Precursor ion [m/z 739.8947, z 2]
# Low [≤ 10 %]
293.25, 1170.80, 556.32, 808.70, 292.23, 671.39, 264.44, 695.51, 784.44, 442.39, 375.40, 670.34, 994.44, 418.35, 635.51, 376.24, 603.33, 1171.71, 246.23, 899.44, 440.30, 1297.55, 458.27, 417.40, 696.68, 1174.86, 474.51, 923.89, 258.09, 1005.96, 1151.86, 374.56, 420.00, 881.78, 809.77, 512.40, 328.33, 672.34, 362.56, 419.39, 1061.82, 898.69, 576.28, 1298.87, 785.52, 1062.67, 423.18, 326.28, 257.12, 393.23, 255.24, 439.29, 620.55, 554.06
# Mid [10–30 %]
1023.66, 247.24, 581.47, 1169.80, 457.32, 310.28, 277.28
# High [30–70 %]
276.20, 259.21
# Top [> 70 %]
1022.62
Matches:
#1 [iTRAQ8plex]-LYNLDVFQY | 99%
Molecular formula: C64[13C]7H103N14[15N]O19 | Theoretical neutral mass: 1477.7760 Da | Mass error: -0.8 ppm | Explained intensity: 53% | Cleavages seen: 7 of 8 | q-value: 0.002 | Specificity: one end was not made by the enzyme
Fragment annotation:
mz,ion
292.23,y2-H2O
293.25,y2-NH3
310.28,y2
418.35,b1
439.29,y3-H2O
440.30,y3-NH3
457.32,y3
458.27,y3 iso1
556.32,y4
581.47,b2
671.39,y5
672.34,y5 iso1
695.51,b3
696.68,b3 iso1
784.44,y6
785.52,y6 iso1
808.70,b4
809.77,b4 iso1
1022.62,b6
1023.66,b6 iso1
1151.86,b7-H2O
1169.80,b7
1170.80,b7 iso1

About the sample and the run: Sample species: Rattus rattus. Sample details: material: INS-1E insulinoma cells; strain: INS-1E. Protein cleavage by trypsin. Instrument: LTQ Orbitrap Velos; fragmentation: CID. Fragment tolerance: 0.5 m/z.